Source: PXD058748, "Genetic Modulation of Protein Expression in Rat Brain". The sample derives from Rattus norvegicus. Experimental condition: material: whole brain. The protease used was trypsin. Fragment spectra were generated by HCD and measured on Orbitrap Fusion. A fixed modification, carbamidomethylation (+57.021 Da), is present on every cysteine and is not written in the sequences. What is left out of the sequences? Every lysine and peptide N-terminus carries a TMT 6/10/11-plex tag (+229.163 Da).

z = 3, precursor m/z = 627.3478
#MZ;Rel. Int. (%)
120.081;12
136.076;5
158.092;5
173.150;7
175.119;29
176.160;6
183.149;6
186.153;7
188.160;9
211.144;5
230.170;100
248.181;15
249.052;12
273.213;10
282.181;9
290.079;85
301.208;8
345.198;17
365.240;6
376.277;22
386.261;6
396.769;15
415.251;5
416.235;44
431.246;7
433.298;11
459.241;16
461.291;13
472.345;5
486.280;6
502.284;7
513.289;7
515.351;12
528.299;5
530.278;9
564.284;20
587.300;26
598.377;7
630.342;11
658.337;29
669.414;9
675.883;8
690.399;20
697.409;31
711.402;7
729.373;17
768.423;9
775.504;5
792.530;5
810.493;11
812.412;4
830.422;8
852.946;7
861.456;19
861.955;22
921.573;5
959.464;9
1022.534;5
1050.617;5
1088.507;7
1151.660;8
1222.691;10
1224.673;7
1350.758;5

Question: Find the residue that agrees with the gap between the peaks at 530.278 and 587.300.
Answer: The peaks are 57.022 apart, matching glycine (G) with residue mass 57.021.

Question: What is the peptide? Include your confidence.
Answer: DNAGAATEEFIKR (99%)

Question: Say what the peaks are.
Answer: 175.12: y1 +R, 792.53: y4 +FIK, 396.77: y4^2, 921.57: y5 +E, 461.29: y5^2, 1050.62: y6 +E, 1151.66: y7 +T, 1222.69: y8 +A, 1350.76: y10 +GA, 675.88: y10^2, 711.40: y11^2 +A, 768.42: y12^2 +N, 345.20: b1 +D, 459.24: b2 +N, 530.28: b3 +A, 587.30: b4 +G, 658.34: b5 +A, 729.37: b6 +A, 830.42: b7 +T, 959.46: b8 +E, 1088.51: b9 +E, 158.09: y1-NH3, 515.35: y2-NH3, 775.50: y4-NH3, 812.41: b7-H2O, 431.25: a2, 502.28: a3, 630.34: a5, 120.08: Imm-F, 230.17: cleaved tag

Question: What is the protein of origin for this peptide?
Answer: Fructose-bisphosphate aldolase C (Aldoc, P09117), residues 319 to 331.

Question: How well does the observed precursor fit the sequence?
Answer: m/z (calc) = 627.3475; error = +0.6 ppm.